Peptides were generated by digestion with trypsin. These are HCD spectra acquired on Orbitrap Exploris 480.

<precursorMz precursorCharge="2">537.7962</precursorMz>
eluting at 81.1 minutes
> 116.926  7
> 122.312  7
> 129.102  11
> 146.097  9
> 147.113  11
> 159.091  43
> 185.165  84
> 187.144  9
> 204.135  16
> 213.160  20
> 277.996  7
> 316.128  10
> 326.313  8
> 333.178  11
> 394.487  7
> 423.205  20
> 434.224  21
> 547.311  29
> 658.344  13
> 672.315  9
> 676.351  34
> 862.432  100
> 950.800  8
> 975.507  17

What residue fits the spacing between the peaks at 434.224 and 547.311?
The two peaks differ by 113.087; this matches leucine or isoleucine (L/I), residue mass 113.084.

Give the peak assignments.
y7+ = 862.432 | a2+ = 185.165 | immonium W = 159.091 | y6+ = 676.351 | y5+ = 547.311 | y4+ = 434.224 | y7-NH3++ = 423.205 | b2+ = 213.160 | y8+ = 975.507 | y2+ = 204.135 | y6-H2O+ = 658.344 | y1-H2O+ = 129.102 | y1+ = 147.113 | y3+ = 333.178 | internal-WE = 316.128

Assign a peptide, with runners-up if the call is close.
VLWELTEGK 99%

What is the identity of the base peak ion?
The annotation at m/z 862.432 is y7+, which stands for the last 7 residues (WELTEGK), charge 1+.